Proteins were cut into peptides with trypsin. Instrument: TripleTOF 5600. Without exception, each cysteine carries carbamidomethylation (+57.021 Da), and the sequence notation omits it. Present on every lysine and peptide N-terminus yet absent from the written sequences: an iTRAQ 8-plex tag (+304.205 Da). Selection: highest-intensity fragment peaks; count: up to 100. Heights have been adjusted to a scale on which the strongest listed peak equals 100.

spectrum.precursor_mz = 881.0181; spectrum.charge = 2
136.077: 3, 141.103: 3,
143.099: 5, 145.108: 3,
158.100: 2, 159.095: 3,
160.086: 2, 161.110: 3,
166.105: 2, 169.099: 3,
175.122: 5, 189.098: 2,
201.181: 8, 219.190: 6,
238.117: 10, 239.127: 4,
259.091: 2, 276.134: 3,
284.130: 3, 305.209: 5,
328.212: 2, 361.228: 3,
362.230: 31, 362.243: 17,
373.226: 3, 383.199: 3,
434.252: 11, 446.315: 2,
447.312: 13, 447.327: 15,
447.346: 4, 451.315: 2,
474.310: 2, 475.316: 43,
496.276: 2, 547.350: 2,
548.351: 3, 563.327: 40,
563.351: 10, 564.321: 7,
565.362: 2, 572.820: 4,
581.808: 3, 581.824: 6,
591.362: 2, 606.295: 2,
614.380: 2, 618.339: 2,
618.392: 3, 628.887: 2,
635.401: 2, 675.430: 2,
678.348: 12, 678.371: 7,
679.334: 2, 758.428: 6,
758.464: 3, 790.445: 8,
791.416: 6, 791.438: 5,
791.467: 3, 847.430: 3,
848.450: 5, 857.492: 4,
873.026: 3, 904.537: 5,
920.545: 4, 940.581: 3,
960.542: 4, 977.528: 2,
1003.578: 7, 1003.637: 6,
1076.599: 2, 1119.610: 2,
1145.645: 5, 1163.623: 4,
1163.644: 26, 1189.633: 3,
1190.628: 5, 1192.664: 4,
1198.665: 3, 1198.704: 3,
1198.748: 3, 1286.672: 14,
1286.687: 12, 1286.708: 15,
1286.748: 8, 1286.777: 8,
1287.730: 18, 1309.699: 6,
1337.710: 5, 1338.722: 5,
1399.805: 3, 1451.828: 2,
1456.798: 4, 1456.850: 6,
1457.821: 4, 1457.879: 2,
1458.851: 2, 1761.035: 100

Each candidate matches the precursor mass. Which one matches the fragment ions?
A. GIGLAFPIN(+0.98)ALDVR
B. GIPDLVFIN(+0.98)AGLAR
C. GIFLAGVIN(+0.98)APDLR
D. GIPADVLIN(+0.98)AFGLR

GIPADVLIN(+0.98)AFGLR, option D. Matched b and y ion counts: 5 for A, 5 for B, 5 for C and 13 for D.

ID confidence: very high, 99%
Assignments: 175.122 [y1]; 276.134 [internal AFG]; 305.209 [cleaved tag]; 362.230 [b1]; 447.327 [a2]; 475.316 [b2]; 496.276 [internal PADVL]; 563.327 [y5]; 678.348 [y6]; 758.428 [b5]; 791.438 [y7]; 857.492 [b6]; 904.537 [y8]; 1003.578 [y9]; 1198.704 [b9]; 1286.708 [y12]; 1399.805 [y13]; 1456.798 [b12-NH3]